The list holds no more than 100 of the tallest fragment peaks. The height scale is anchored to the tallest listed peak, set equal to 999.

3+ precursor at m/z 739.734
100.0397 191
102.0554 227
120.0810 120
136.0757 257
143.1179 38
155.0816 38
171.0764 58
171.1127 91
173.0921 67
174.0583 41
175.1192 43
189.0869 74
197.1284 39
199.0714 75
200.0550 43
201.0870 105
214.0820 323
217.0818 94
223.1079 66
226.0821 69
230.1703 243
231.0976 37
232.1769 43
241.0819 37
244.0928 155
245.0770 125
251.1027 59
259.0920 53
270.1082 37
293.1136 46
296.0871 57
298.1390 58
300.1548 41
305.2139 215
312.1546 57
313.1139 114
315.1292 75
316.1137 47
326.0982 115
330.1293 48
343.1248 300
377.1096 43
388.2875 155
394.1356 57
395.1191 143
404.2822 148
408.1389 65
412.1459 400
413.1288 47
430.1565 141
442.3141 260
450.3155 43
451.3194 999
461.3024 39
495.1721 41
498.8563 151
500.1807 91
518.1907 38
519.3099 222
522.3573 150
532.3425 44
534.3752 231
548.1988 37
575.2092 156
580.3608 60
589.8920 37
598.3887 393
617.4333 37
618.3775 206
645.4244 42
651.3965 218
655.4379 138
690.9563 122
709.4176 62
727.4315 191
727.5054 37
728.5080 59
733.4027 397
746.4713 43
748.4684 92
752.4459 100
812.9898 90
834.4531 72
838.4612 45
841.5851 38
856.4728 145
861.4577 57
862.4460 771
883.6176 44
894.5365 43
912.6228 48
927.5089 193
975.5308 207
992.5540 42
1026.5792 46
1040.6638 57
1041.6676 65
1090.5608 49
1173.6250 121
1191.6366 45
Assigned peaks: y1 +K(tmtpro) (451.3194), y2 +K(tmtpro) (883.6176), y2^2+ (442.3141), y3^2+ +L (498.8563), y4^2+ +A (534.3752), y6^2+ +IE (655.4379), y7^2+ +A (690.9563), y8^2+ +D (748.4684), y9^2+ +E (812.9898), b1 +(ac)-G (100.0397), b2 +N (214.0820), b3 +E (343.1248), b4 +S (430.1565), y5-H2O^2+ (589.8920), b3-NH3 (326.0982), b4-H2O (412.1459), b4-NH3 (413.1288), b5-H2O (575.2092), a3 (315.1292), internal-DAI (300.1548), internal-EDA (316.1137), internal-YED (408.1389), internal-SYED (495.1721), internal-ALK(tmtpro) (617.4333), internal-EALK(tmtpro) (746.4713), E immonium (102.0554), Y immonium (136.0757), tag ion (305.2139)
Putative IDs:
1) (ac)-GNESYEDAIEALK(tmtpro)K(tmtpro) 0.99
Calculated mass: 2216.1822 Da
Explained intensity: 40%
Bond coverage: 12 of 13
Precursor neutral mass: 2216.180 Da
Looks chimeric with: (tmtpro)-VDVDELNTVAEEFK(tmtpro), charge 3, m/z 739.40; its peaks: b2 (519.3099), y2 (598.3887), b3 (618.3775), y3 (727.4315), b4 (733.4027), y4 (856.4728), b5 (862.4460), y5 (927.5089), b6 (975.5308), y6 (1026.5792)

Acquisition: The sample was taken from Arabidopsis thaliana. Nine-day-old seedlings were lysed in SDT buffer, digested with trypsin by FASP, and 100 µg peptides per sample were TMT-labelled. The pooled peptides were fractionated and analysed by LC-MS/MS on a Q Exactive HF. Experimental condition: material: seedlings; medium: MS solid medium. Peptides were generated by digestion with trypsin. The instrument in this experiment was Q Exactive HF; ions were fragmented by HCD.